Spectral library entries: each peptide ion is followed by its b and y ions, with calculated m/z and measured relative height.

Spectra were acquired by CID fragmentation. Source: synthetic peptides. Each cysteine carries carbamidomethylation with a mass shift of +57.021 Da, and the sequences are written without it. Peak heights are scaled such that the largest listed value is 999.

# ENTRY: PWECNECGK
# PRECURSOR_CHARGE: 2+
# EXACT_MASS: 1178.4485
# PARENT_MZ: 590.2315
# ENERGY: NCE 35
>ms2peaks
204.1343   26 y2
284.1393   319 b2
304.1288   1 y5(2+)
364.1649   119 y3
384.1442   3 y6(2+)
413.1819   111 b3
448.6655   1 y7(2+)
493.2075   36 y4
541.7051   151 y8(2+)
573.2126   77 b4
607.2504   61 y5
687.2555   12 b5
767.2811   350 y6
816.2981   58 b6
896.3237   999 y7
976.3287   33 b7
1033.3502   19 b8
1082.4030   204 y8

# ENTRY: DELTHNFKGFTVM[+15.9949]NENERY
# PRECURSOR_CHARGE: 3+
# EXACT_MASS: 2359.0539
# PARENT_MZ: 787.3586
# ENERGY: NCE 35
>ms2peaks
234.1161   3 y3(2+)
245.0768   93 b2
291.1375   1 y4(2+)
338.1823   105 y2
358.1609   52 b3
412.6803   8 y6(2+)
429.1931   9 b7(2+)
459.2086   84 b4
467.2249   69 y3
486.1980   74 y7(2+)
493.2405   18 b8(2+)
521.7513   22 b9(2+)
535.7322   44 y8(2+)
581.2678   382 y4
586.2560   58 y9(2+)
595.2855   77 b10(2+)
596.2675   146 b5
645.8093   111 b11(2+)
659.7902   40 y10(2+)
688.3010   91 y11(2+)
695.3435   193 b12(2+)
710.3104   371 y5
752.3484   186 y12(2+)
768.8612   59 b13(2+)
824.3533   558 y6
825.8827   370 y13(2+)
857.3788   233 b7
882.9041   651 y14(2+)
890.4040   146 b15(2+)
947.4254   60 b16(2+)
951.4336   999 y15(2+)
971.3887   663 y7
985.4738   127 b8
1001.9575   365 y16(2+)
1011.9467   126 b17(2+)
1042.4952   32 b9
1058.4995   199 y17(2+)
1070.4572   217 y8
1089.9973   30 b18(2+)
1171.5048   171 y9
1189.5636   76 b10
1290.6113   40 b11
1318.5732   29 y10
1375.5947   95 y11
1389.6797   41 b12
1503.6897   11 y12
1536.7151   3 b13
1650.7581   11 y13
1764.8010   2 y14

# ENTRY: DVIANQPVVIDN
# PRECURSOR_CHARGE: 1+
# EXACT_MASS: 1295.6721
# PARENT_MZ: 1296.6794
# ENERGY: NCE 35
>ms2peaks
399.2238   8 b4
460.2402   12 y4
513.2667   15 b5
559.3086   2 y5
641.3253   135 b6
656.3614   624 y6
738.3781   18 b7
784.4199   70 y7
837.4465   197 b8
898.4629   97 y8
936.5149   646 b9
969.5000   181 y9
1049.5990   999 b10
1082.5841   131 y10
1164.6259   252 b11
1181.6525   2 y11

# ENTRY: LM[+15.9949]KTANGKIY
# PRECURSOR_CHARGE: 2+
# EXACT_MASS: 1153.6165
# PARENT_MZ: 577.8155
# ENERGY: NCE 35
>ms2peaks
182.0812   99 y1
261.1267   178 b2
281.1569   4 b5(2+)
295.1652   48 y2
333.1845   5 y6(2+)
338.1783   10 b6(2+)
389.2217   28 b3
423.2602   21 y3
447.7558   87 y8(2+)
480.2816   38 y4
487.2786   999 b9(2+)
490.2694   16 b4
521.2735   10 y9(2+)
561.3065   84 b5
594.3246   7 y5
665.3617   6 y6
675.3494   9 b6
732.3709   18 b7
766.4094   13 y7
860.4658   135 b8
894.5043   241 y8
973.5499   251 b9
1041.5398   2 y9

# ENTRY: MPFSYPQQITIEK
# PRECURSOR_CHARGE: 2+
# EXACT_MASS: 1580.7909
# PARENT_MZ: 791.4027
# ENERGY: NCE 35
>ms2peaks
229.1005   11 b2
276.1554   28 y2
376.1689   97 b3
389.2395   28 y3
430.2478   5 y7(2+)
463.2010   51 b4
478.7742   25 y8(2+)
490.2871   121 y4
560.3058   74 y9(2+)
603.3712   47 y5
626.2643   142 b5
677.3561   107 y11(2+)
723.3171   13 b6
725.8824   342 y12(2+)
731.4298   89 y6
851.3756   34 b7
859.4883   23 y7
956.5411   999 y8
979.4342   36 b8
1092.5183   103 b9
1119.6045   200 y9
1193.5659   39 b10
1206.6365   218 y10
1306.6500   76 b11
1353.7048   121 y11
1435.6926   46 b12
1450.7577   23 y12

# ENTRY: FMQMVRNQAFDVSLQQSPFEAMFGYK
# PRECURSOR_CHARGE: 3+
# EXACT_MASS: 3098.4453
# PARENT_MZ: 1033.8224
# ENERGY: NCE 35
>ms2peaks
310.1761   19 y2
323.1569   7 y5(2+)
367.1976   74 y3
397.1960   20 b6(2+)
407.1747   30 b3
423.1967   7 y7(2+)
454.2175   19 b7(2+)
514.2660   163 y4
518.2468   19 b8(2+)
538.2152   26 b4
545.2573   71 y9(2+)
553.7653   23 b9(2+)
627.2996   27 b10(2+)
637.2836   41 b5
645.3065   305 y5
652.8026   51 y11(2+)
684.8130   153 b11(2+)
716.3436   203 y6
734.3472   197 b12(2+)
773.3740   122 y13(2+)
777.8632   86 b13(2+)
793.3848   91 b6
816.8900   119 y14(2+)
834.4053   146 b14(2+)
845.3862   136 y7
866.4242   124 y15(2+)
898.4346   475 b15(2+)
907.4277   121 b7
923.9376   121 y16(2+)
962.4639   832 b16(2+)
992.4546   186 y8
997.4719   547 y17(2+)
1005.9799   749 b17(2+)
1035.4863   15 b8
1054.5062   19 b18(2+)
1089.5073   920 y9
1106.5234   125 b9
1154.0411   92 y20(2+)
1176.5394   999 y10
1192.5618   131 b20(2+)
1228.0803   97 b21(2+)
1253.5918   137 b10
1281.6260   52 y22(2+)
1293.6006   265 b22(2+)
1304.5980   368 y11
1367.1348   274 b23(2+)
1368.6188   368 b11
1395.6455   82 b24(2+)
1432.6566   222 y12
1467.6871   268 b12
1476.6957   87 y25(2+)
1477.1771   87 b25(2+)
1545.7406   43 y13
1554.7192   87 b13
1632.7727   90 y14
1667.8032   130 b14
1731.8411   11 y15
1795.8618   35 b15
1846.8680   12 y16
1923.9204   14 b16
1993.9364   4 y17

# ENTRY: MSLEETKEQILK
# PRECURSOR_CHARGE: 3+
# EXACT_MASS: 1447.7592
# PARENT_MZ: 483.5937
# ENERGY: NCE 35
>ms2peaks
147.1128   14 y1
187.1441   3 y3(2+)
219.0798   108 b2
251.1734   2 y4(2+)
260.1969   16 y2
332.1638   12 b3
373.2809   13 y3
379.7422   14 y6(2+)
410.1995   1 b7(2+)
461.2065   15 b4
474.7208   14 b8(2+)
494.7873   29 y8(2+)
501.3395   19 y4
538.7501   13 b9(2+)
590.2490   42 b5
595.2921   17 b10(2+)
615.8506   877 y10(2+)
630.3821   48 y5
659.3666   999 y11(2+)
691.2967   8 b6
758.4771   9 y6
819.3917   5 b7
859.5247   19 y7
948.4343   1 b8
988.5673   11 y8
1076.4928   3 b9
1117.6100   3 y9
1189.5769   5 b10

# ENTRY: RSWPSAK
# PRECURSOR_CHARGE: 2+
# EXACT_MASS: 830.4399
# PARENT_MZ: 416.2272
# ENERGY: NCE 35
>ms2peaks
147.1128   271 y1
218.1499   147 y2
244.1404   149 b2
264.1399   24 b4(2+)
294.6606   50 y5(2+)
305.1819   84 y3
338.1767   124 y6(2+)
343.1745   73 b6(2+)
402.2347   590 y4
430.2197   273 b3
527.2725   96 b4
588.3140   102 y5
614.3045   387 b5
675.3461   109 y6
685.3416   999 b6

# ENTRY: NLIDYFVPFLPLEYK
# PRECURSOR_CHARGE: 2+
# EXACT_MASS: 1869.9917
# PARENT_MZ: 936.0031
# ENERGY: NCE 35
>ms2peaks
310.1761   33 y2
341.2183   40 b3
439.2187   27 y3
455.2577   33 y7(2+)
456.2453   68 b4
552.3028   30 y4
553.3182   17 y9(2+)
619.3086   84 b5
649.3555   223 y5
708.3841   52 y11(2+)
762.4396   60 y6
766.3770   121 b6
822.4396   187 y13(2+)
865.4454   433 b7
909.5081   50 y7
962.4982   6 b8
1006.5608   999 y8
1105.6292   216 y9
1109.5667   19 b9
1222.6506   110 b10
1252.6976   119 y10
1319.7035   3 b11
1415.7610   44 y11
1432.7875   6 b12
1530.7878   90 y12
1561.8301   11 b13
1643.8719   20 y13
1724.8934   16 b14

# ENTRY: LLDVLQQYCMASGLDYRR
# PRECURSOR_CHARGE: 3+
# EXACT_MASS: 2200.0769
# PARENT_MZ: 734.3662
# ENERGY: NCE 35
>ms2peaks
227.1754   24 b2
247.6453   10 y3(2+)
305.1588   2 y4(2+)
331.2201   4 y2
342.2024   62 b3
390.2116   5 y6(2+)
433.7276   13 y7(2+)
441.2708   63 b4
469.2462   10 y8(2+)
494.2834   12 y3
534.7664   13 y9(2+)
554.3548   46 b5
609.3104   9 y4
614.7817   42 y10(2+)
682.4134   30 b6
696.3134   175 y11(2+)
722.3944   57 y5
760.3427   134 y12(2+)
779.4158   7 y6
810.4720   26 b7
824.3719   407 y13(2+)
866.4479   12 y7
880.9140   333 y14(2+)
930.4482   195 y15(2+)
937.4850   20 y8
973.5353   10 b8
987.9617   999 y16(2+)
1044.5037   59 y17(2+)
1068.5255   14 y9
1133.5659   5 b9
1228.5562   1 y10
1264.6064   6 b10
1335.6436   2 b11
1422.6755   1 b12
1707.8081   4 b15

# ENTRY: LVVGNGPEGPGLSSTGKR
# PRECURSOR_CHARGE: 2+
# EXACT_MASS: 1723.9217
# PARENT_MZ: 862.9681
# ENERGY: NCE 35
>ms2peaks
303.2139   31 y2
312.2282   16 b3
360.2354   31 y3
369.2496   13 b4
461.2831   75 y4
480.2671   52 y10(2+)
483.2926   55 b5
540.3140   34 b6
548.3151   136 y5
593.3148   58 y12(2+)
621.8255   125 y13(2+)
635.3471   254 y6
637.3668   63 b7
678.8469   88 y14(2+)
707.3577   511 y15(2+)
748.4312   407 y7
756.8919   999 y16(2+)
766.4094   93 b8
805.4526   124 y8
806.4261   192 y17(2+)
823.4308   99 b9
902.5054   320 y9
920.4836   27 b10
959.5269   610 y10
977.5051   31 b11
1088.5695   36 y11
1090.5891   42 b12
1177.6212   27 b13
1185.6222   358 y12
1242.6437   235 y13
1264.6532   28 b14
1356.6866   59 y14
1365.7009   22 b15
1413.7081   75 y15
1422.7223   19 b16
1512.7765   25 y16
1550.8173   53 b17

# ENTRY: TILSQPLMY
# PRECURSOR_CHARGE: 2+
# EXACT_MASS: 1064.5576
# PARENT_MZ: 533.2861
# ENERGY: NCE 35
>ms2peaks
182.0812   505 y1
215.1390   39 b2
313.1216   131 y2
328.2231   69 b3
415.2551   49 b4
426.2057   12 y3
523.2585   851 y4
543.3137   263 b5
640.3665   13 b6
651.3171   67 y5
738.3491   97 y6
753.4505   231 b7
851.4332   58 y7
884.4910   999 b8

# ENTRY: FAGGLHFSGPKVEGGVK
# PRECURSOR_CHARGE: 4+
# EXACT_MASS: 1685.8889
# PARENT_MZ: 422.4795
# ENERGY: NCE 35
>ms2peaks
147.1128   5 y1
152.1050   1 y3(2+)
180.6157   1 y4(2+)
219.1128   63 b2
239.4816   1 y7(3+)
245.1370   1 y5(2+)
246.1812   2 y2
276.1343   4 b3
292.1530   11 b6(2+)
294.6712   8 y6(2+)
319.8503   2 y10(3+)
333.1557   4 b4
360.2242   11 y4
367.1943   5 b11(3+)
368.8731   5 y11(3+)
400.2171   4 b12(3+)
407.2451   7 y8(2+)
409.2032   4 b8(2+)
414.5594   24 y12(3+)
435.7558   4 y9(2+)
437.7140   1 b9(2+)
443.2313   2 b13(3+)
446.2398   3 b5
452.2541   5 y13(3+)
471.2613   12 y14(3+)
479.2718   14 y10(2+)
486.2403   3 b10(2+)
489.2667   6 y5
490.2684   999 y15(3+)
513.9474   431 y16(3+)
514.2684   431 b16(3+)
550.2878   6 b11(2+)
552.8060   37 y11(2+)
583.2987   6 b6
588.3351   5 y6
599.8220   3 b12(2+)
621.3355   7 y12(2+)
664.3433   1 b13(2+)
677.8775   1 y13(2+)
706.3882   2 y14(2+)
716.4301   2 y7
721.3647   10 b15(2+)
730.3671   2 b7
770.4175   1 y16(2+)
813.4828   1 y8
817.3992   1 b8
874.4206   1 b9
971.4734   1 b10